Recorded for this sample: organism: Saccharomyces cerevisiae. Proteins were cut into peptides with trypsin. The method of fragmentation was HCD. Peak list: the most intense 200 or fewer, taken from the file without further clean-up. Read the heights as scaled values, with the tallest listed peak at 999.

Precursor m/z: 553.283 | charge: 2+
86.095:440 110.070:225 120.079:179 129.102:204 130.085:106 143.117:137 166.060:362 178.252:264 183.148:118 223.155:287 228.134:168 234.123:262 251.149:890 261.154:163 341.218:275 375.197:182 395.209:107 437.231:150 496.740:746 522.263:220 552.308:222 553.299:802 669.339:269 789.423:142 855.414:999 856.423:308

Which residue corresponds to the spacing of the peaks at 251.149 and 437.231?
Measured gap 186.082 versus residue mass 186.079: a match to tryptophan (W).

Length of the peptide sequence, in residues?
A total of 9 residues.

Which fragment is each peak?
261.15 y3
375.20 y4
522.26 y5
669.34 y6
855.41 y7
496.74 y8^2+
251.15 b2
437.23 b3
129.10 y1-H2O
130.09 y1-NH3
223.16 a2
86.10 imm(L/I)
110.07 imm(H)
120.08 imm(F)
856.42 y7 isotope

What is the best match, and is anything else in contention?
LHWFFNGGK (prob. 99%)